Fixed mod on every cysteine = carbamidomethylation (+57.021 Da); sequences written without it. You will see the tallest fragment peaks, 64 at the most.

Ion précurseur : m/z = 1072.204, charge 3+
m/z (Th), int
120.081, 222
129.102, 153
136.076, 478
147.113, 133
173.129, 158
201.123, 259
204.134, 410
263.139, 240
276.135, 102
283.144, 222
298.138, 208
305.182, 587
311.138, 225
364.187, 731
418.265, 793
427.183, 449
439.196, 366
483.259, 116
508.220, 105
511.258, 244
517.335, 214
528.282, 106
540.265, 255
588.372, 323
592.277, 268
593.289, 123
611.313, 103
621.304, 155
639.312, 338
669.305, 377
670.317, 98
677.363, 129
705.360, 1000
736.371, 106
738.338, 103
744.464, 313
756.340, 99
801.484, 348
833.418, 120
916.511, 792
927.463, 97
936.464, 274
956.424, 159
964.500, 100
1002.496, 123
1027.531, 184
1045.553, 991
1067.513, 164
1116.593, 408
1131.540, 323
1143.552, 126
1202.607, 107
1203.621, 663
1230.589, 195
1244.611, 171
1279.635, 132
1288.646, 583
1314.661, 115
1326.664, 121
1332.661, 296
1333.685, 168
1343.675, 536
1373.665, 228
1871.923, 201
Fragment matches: 147.113 -> y1+ +K, 204.134 -> y2+ +G, 305.182 -> y3+ +T, 418.265 -> y4+ +L, 517.335 -> y5+ +V, 588.372 -> y6+ +A, 744.464 -> y8+ +GV, 801.484 -> y9+ +G, 916.511 -> y10+ +N(deam), 1045.553 -> y11+ +E, 1116.593 -> y12+ +A, 1203.621 -> y13+ +S, 1332.661 -> y14+ +E, 1871.923 -> y19+, 936.464 -> y19++, 1288.646 -> y25++, 201.123 -> b2+ +SI, 364.187 -> b3+ +Y, 511.258 -> b4+ +F, 639.312 -> b5+ +Q, 736.371 -> b6+ +P, 833.418 -> b7+ +P, 1067.513 -> b9+ +SF, 1230.589 -> b10+ +Y, 1343.675 -> b11+ +I, 129.102 -> y1-H2O+, 1027.531 -> y11-H2O+, 1314.661 -> y14-H2O+, 927.463 -> y19-H2O++, 1279.635 -> y25-H2O++, 621.304 -> b5-H2O+, 173.129 -> a2+, 483.259 -> a4+, 276.135 -> int FQ, 283.144 -> int YF-CO, 298.138 -> int PAE, 311.138 -> int YF, 427.183 -> int PAEE, 439.196 -> int YFQ, 540.265 -> int PAEEL, 592.277 -> int PPSFY, 669.305 -> int PAEELE, 705.360 -> int PPSFYI, 120.081 -> imm(F), 136.076 -> imm(Y)
Assignment: SIYFQPPSFYIPAEELESAEN(deam)GGVAVLTGK
Probability correct: 99%
Modifications: deamidation on N21
Chemical formula: C148H220N32O48
Matched intensity: 85%
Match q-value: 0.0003
Residues whose order the peaks leave open: S1-I2, S8-F9, P12-L16, G23-V24

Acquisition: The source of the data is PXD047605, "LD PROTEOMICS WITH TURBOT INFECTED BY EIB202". Species sampled: Scophthalmus maximus. Proteins were cut into peptides with trypsin. Acquired on Q Exactive HF with HCD.